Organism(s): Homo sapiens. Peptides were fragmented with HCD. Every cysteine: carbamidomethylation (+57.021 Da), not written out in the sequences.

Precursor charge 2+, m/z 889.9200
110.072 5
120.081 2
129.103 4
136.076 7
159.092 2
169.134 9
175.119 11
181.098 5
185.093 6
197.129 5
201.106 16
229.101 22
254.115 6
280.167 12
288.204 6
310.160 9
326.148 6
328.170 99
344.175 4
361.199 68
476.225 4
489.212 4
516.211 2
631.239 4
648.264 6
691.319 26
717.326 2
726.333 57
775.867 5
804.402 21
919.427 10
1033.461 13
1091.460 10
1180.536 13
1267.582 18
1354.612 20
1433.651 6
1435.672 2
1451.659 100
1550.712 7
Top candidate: MPVPSSFNDISQDWR
Estimated probability: 99%
Runners-up: none found
PTMs: none
Elemental formula: C78H115N21O25S
Precursor mass error: +9.0 ppm
Share of listed intensity explained: 85%
Bond coverage: 11 of 14
Protein: Beta-glucuronidase (GUSB, P08236)
Location: 77-91
Protein's organism: Homo sapiens
Stretches of unproven order: M1-P2, F7-N8, S11-Q12
Fragment ions:
  1451.66 y12
  328.17 b3
  361.20 y2
  726.33 y12²⁺
  691.32 y5
  229.10 b2
  804.40 y6
  1354.61 y11
  1267.58 y10
  201.11 a2
  1180.54 y9
  175.12 y1
  919.43 y7
  310.16 b3-H2O
  169.13 int(PV-CO)
  648.26 int(PSSFND)
  1433.65 y12-H2O
  185.09 int(PS)
  197.13 int(PV)
  775.87 y13²⁺
  476.23 y3
  344.18 y2-NH3
  717.33 y12-H2O²⁺
  120.08 imm(F)
  159.09 imm(W)